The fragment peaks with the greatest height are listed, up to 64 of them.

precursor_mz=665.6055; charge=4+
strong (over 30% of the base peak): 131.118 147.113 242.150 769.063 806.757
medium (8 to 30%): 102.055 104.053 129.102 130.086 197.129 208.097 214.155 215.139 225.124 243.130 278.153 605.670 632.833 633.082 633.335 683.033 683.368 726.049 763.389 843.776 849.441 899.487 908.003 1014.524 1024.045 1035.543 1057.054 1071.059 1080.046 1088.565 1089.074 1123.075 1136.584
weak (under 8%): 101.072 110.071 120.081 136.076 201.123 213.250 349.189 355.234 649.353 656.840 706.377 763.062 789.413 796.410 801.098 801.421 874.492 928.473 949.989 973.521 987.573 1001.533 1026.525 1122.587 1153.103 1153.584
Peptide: LQLEETMPSPYGRRIVPEITAMK, very strong
Modifications: none
Chemical formula: C117H195N31O35S2
Precursor error: +2.1 ppm
Explained intensity: 67%
Bonds covered: 11 of 22
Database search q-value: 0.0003
From protein: DNA topoisomerase 2-beta (Top2b, Q64511)
Residues the ladder does not order: P8-V16, P17-T20
Peak annotations: 147.113 y1 | 278.153 y2 | 349.189 y3 | 789.413 y7 | 908.003 y16²⁺ | 605.670 y16³⁺ | 973.521 y17²⁺ | 649.353 y17³⁺ | 1024.045 y18²⁺ | 683.033 y18³⁺ | 1088.565 y19²⁺ | 726.049 y19³⁺ | 769.063 y20³⁺ | 806.757 y21³⁺ | 849.441 y22³⁺ | 242.150 b2 | 355.234 b3 | 129.102 y1-H2O | 130.086 y1-NH3 | 899.487 y16-NH3²⁺ | 1080.046 y19-NH3²⁺ | 225.124 b2-NH3 | 214.155 a2 | 197.129 internal VP | 215.139 internal IT | 101.072 immonium Q | 102.055 immonium E | 104.053 immonium M | 136.076 immonium Y | 683.368 y18³⁺ iso1 | 1089.074 y19²⁺ iso1

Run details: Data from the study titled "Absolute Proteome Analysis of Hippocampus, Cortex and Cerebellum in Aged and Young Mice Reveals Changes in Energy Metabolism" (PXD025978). Origin (species): Mus musculus. The sample: strain: C57BL/10J; extract: SDS lysate, MED FASP LysC and trypsin digest. The proteins had been digested by trypsin. Peptides were fragmented with HCD and the spectra were recorded on Q Exactive HF.